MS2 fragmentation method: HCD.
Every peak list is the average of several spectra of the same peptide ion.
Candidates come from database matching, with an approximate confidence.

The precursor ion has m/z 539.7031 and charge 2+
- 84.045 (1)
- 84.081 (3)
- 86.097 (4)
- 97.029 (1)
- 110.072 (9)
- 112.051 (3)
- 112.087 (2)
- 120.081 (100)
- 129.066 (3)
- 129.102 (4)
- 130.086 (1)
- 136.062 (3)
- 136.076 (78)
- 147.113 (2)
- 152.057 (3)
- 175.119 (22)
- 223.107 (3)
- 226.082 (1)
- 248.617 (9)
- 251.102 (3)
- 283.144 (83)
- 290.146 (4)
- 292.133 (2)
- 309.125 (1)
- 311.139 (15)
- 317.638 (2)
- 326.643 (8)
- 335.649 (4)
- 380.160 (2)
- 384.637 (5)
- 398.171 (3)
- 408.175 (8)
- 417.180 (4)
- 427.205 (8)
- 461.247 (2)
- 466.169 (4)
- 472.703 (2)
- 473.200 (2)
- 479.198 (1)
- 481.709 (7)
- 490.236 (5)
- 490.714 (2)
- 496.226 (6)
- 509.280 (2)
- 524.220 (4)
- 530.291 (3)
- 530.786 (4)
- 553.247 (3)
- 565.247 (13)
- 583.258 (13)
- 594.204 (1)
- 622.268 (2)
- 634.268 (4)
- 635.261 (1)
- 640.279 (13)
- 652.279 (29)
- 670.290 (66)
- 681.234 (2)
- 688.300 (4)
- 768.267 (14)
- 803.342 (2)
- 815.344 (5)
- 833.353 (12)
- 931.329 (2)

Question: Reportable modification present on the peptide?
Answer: Yes, list phosphorylation on S5.

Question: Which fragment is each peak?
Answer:
m/z 175.119: y1 +R
m/z 290.146: y2 +D
m/z 427.205: y3 +H
m/z 594.204: y4 +S(+79.97)
m/z 681.234: y5 +S
m/z 768.267: y6 +S
m/z 384.637: y6++
m/z 931.329: y7 +Y
m/z 466.169: y7++
m/z 311.139: b2 +FY
m/z 398.171: b3 +S
m/z 496.226: y4-H3PO4
m/z 248.617: y4-H3PO4++
m/z 583.258: y5-H3PO4
m/z 292.133: y5-H3PO4++
m/z 670.290: y6-H3PO4
m/z 335.649: y6-H3PO4++
m/z 833.353: y7-H3PO4
m/z 417.180: y7-H3PO4++
m/z 380.160: b3-H2O
m/z 283.144: a2
m/z 490.714: prec-H3PO4++
m/z 223.107: internal-YS-CO
m/z 251.102: internal-YS
m/z 110.072: immonium H
m/z 112.087: immonium R-NH3
m/z 120.081: immonium F
m/z 136.076: immonium Y

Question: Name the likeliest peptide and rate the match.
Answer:
1. FYSSS(+79.97)HDR, 98%

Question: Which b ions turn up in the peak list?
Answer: b2 and b3.

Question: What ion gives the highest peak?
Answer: m/z 120.081 represents immonium F, namely the immonium ion of phenylalanine.